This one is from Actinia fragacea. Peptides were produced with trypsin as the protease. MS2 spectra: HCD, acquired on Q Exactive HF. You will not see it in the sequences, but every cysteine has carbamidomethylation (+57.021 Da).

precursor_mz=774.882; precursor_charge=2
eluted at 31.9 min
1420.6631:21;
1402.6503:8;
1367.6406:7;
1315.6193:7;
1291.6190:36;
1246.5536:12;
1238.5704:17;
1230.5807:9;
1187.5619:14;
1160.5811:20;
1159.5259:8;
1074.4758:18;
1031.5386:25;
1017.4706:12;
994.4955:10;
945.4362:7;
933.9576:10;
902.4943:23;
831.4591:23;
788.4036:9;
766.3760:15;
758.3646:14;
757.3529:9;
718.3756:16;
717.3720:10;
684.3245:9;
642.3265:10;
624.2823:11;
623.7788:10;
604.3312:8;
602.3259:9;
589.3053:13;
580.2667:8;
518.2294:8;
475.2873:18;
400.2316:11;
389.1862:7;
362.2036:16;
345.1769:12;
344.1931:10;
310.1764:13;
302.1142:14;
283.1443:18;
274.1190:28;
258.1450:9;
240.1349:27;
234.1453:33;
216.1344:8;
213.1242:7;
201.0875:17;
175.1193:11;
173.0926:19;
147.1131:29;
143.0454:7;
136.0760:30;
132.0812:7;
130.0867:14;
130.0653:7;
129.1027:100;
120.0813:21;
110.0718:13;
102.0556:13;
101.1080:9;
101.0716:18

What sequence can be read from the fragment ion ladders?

The precursor ion (m/z 774.882, charge 2+) has a neutral mass of 1547.749 Da.

Reading from the C-terminal end, the y series starts at water plus a proton (19.018):
y1 147.1131: +128.0953 = K
y2 234.1453: +87.0322 = S
y3 362.2036: +128.0583 = Q
y4 475.2873: +113.0837 = L/I
y5 604.3312: +129.0439 = E
y6 718.3756: +114.0444 = N
y7 831.4591: +113.0835 = L/I
y8 902.4943: +71.0352 = A
y9 1031.5386: +129.0443 = E
y10 1160.5811: +129.0425 = E
y11 1291.6190: +131.0379 = M
y12 1420.6631: +129.0441 = E
MH+ minus the last y ion: 128.09 = K

Take a proton (1.007) as the start and read the b series from the N-terminus:
b2 258.1450: +257.1377 = a gap, perhaps E + K, or R + T
b3 389.1862: +131.0412 = M
b4 518.2294: +129.0432 = E
b(n) 945.4362: +427.2068 = an unassigned stretch
b(n) 1074.4758: +129.0396 = E
b(n) 1187.5619: +113.0861 = L/I
b(n) 1315.6193: +128.0574 = Q
b(n) 1402.6503: +87.0310 = S
MH+ less water exceeds the last b ion by 128.10, corresponding to K

With a calculated mass of 1547.750 Da, KEMEEALNELQSK is the matched peptide. The mass differences alone cannot distinguish L from I.

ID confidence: almost certain, 99%
Matched peaks: [(147.1131, "y1"), (234.1453, "y2"), (362.2036, "y3"), (475.2873, "y4"), (604.3312, "y5"), (718.3756, "y6"), (831.4591, "y7"), (902.4943, "y8"), (1031.5386, "y9"), (1160.5811, "y10"), (1291.6190, "y11"), (1420.6631, "y12"), (258.1450, "b2"), (389.1862, "b3"), (518.2294, "b4"), (945.4362, "b8"), (1074.4758, "b9"), (1187.5619, "b10"), (1315.6193, "b11"), (1402.6503, "b12"), (129.1027, "y1-H2O"), (130.0867, "y1-NH3"), (216.1344, "y2-H2O"), (344.1931, "y3-H2O"), (345.1769, "y3-NH3"), (240.1349, "b2-H2O"), (101.1080, "a1"), (766.3760, "precursor-NH3++"), (173.0926, "internal EA-CO"), (201.0875, "internal EA"), (101.0716, "immonium Q"), (102.0556, "immonium E")]